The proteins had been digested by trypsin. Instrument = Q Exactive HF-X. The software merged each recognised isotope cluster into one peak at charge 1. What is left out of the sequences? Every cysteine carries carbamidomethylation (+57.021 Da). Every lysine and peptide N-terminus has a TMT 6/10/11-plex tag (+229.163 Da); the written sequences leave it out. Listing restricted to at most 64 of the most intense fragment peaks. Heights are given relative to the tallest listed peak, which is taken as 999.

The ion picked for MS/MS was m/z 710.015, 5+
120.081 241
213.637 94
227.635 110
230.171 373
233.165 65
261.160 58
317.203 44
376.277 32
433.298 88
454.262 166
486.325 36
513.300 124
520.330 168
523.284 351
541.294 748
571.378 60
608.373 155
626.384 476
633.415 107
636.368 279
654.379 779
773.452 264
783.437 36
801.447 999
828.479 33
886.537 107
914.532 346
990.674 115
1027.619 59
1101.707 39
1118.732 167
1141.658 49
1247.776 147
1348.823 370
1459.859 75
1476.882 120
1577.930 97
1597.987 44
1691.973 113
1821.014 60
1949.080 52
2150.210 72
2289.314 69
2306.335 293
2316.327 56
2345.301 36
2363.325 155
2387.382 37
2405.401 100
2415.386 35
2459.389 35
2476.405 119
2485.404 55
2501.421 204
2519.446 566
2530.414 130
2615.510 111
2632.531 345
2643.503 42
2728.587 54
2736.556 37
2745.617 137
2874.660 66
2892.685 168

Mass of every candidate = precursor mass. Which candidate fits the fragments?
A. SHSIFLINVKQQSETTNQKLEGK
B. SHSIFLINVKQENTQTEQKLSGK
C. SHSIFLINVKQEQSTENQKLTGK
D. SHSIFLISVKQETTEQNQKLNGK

B, sequence SHSIFLINVKQENTQTEQKLSGK.

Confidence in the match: firm
Peak annotations: Imm-F (120.081); b2^2+ (227.635); intact tag (230.171); internal-IF-CO (233.165); internal-IF (261.160); b1 (317.203); y1 (376.277); y2 (433.298); b2 (454.262); internal-KQ (486.325); a3 (513.300); y3 (520.330); b3-H2O (523.284); b3 (541.294); internal-NVK (571.378); a4 (626.384); y4 (633.415); b4-H2O (636.368); b4 (654.379); a5 (773.452); b5-H2O (783.437); b5 (801.447); a6 (886.537); b6 (914.532); y5 (990.674); b7 (1027.619); y6-NH3 (1101.707); y6 (1118.732); b8 (1141.658); y7 (1247.776); y8 (1348.823); y9-NH3 (1459.859); y9 (1476.882); y10 (1577.930); b10 (1597.987); y11 (1691.973); y12 (1821.014); y13 (1949.080); y14-NH3 (2289.314); y14 (2306.335); y15-H2O (2387.382); y15 (2405.401); y16-H2O (2501.421); y16 (2519.446); y17-NH3 (2615.510); y17 (2632.531); y18-NH3 (2728.587); y18 (2745.617); y19-H2O (2874.660); y19 (2892.685)